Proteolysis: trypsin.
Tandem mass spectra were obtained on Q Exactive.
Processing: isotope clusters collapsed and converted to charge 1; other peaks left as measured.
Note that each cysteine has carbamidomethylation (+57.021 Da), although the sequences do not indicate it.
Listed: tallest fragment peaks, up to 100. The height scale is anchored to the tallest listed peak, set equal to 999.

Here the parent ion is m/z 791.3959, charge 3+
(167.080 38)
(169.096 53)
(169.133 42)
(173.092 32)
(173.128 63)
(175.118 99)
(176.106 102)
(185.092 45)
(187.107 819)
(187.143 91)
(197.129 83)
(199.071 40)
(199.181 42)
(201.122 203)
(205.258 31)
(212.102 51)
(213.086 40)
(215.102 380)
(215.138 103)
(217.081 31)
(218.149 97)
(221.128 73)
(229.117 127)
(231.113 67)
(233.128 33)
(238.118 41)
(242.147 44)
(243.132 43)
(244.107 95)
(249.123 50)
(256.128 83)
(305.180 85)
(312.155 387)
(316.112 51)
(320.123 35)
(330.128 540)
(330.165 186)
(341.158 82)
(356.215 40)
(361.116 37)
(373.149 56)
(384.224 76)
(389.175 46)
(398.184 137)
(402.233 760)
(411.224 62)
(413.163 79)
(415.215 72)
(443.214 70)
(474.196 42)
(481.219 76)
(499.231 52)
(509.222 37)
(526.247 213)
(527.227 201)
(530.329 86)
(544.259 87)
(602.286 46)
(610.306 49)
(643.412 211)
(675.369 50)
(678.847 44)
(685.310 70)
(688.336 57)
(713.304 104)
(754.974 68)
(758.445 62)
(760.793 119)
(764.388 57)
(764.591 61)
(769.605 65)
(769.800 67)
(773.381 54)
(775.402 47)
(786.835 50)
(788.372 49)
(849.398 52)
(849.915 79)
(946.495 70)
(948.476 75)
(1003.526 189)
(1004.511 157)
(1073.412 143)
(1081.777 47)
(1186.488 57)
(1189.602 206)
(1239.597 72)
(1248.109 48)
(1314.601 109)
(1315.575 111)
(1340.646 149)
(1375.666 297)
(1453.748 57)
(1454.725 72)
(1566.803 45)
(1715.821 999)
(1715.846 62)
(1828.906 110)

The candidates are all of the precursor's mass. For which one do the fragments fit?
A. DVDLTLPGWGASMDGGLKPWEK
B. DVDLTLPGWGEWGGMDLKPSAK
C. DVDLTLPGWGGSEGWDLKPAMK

Choice B (DVDLTLPGWGEWGGMDLKPSAK). Matched fragment ions of the b and y series: 8 for A, 17 for B and 8 for C.

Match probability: 90%
Peak assignments: y2 (218.15) | y3 (305.18) | y4 (402.23) | y5 (530.33) | y6 (643.41) | y7 (758.45) | y9 (946.50) | y10 (1003.53) | y11 (1189.60) | y13 (1375.67) | y13^2+ (688.34) | y16 (1715.82) | y17 (1828.91) | b2 (215.10) | b3 (330.13) | b4 (443.21) | b5 (544.26) | y2-NH3 (201.12) | y4-H2O (384.22) | y16-H2O^2+ (849.40) | b5-H2O (526.25) | a2 (187.11) | internal-PS-H2O (167.08) | internal-PS (185.09) | internal-LT-CO (187.14) | internal-LT-H2O (197.13) | internal-LT (215.14) | internal-DL (229.12) | internal-PSA-H2O (238.12) | internal-GW (244.11) | internal-PSA (256.13) | internal-DLT-H2O (312.16) | internal-DLT (330.17) | internal-PGW (341.16) | internal-GGMD (361.12) | internal-WGE (373.15) | internal-PGWG (398.18) | internal-PGWGE (527.23) | internal-PGWGEW (713.30)